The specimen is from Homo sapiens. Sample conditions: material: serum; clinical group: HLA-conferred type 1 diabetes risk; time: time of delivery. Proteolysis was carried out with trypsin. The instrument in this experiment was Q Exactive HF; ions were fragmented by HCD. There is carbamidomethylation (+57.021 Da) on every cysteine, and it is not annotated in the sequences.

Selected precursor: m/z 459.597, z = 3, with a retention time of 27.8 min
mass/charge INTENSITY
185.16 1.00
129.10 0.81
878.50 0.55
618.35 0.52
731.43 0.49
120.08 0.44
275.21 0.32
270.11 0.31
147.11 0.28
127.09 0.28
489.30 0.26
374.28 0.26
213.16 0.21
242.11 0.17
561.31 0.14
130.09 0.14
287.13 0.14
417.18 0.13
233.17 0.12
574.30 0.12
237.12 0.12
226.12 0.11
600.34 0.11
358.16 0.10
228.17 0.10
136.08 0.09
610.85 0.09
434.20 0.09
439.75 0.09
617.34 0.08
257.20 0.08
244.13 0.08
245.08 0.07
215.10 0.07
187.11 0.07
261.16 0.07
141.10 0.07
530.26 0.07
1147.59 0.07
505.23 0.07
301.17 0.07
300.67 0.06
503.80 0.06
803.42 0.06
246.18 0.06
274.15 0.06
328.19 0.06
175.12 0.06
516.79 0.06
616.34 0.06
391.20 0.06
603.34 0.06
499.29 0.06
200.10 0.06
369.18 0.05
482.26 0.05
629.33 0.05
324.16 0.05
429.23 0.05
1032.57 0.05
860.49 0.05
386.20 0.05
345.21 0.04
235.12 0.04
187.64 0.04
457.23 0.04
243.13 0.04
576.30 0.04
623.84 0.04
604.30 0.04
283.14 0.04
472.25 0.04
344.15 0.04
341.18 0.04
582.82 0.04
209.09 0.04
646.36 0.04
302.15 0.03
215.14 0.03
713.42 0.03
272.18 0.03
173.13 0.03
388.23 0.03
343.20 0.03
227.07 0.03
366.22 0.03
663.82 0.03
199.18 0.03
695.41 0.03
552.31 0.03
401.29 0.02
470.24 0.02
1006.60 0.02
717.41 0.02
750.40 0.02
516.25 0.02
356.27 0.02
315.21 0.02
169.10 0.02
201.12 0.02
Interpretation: [Carbamyl]-LVDKFLEDVKK
Match probability: 0.90
Mods: carbamylation on the N-terminus
Formula: C63H105N15O19
Matched intensity: 57%
Protein's organism: Homo sapiens
Explained peaks:
120.08 imm F
129.10 a_1
130.09 y_1-NH3
147.11 y_1
187.11 VD-CO internal
187.64 y_3^2
215.10 VD internal
215.14 LE-CO internal
227.07 ED-H2O internal
228.17 a_2
233.17 FL-CO internal
243.13 LE internal
244.13 DK internal
245.08 ED internal
257.20 y_2-H2O
261.16 FL internal
275.21 y_2
300.67 y_5-H2O^2
343.20 a_3
344.15 EDV internal
356.27 y_3-H2O
358.16 LED internal
366.22 y_6^2
374.28 y_3
391.20 DKF internal
439.75 y_7^2
457.23 LEDV internal
482.26 b_4-NH3
489.30 y_4
499.29 b_4
503.80 y_8^2
505.23 FLED internal
552.31 y_9-H2O^2
561.31 y_9^2
600.34 y_5-H2O
610.85 y_10^2
618.35 y_5
629.33 b_5-NH3
646.36 b_5
713.42 y_6-H2O
731.43 y_6
860.49 y_7-H2O
878.50 y_7
1006.60 y_8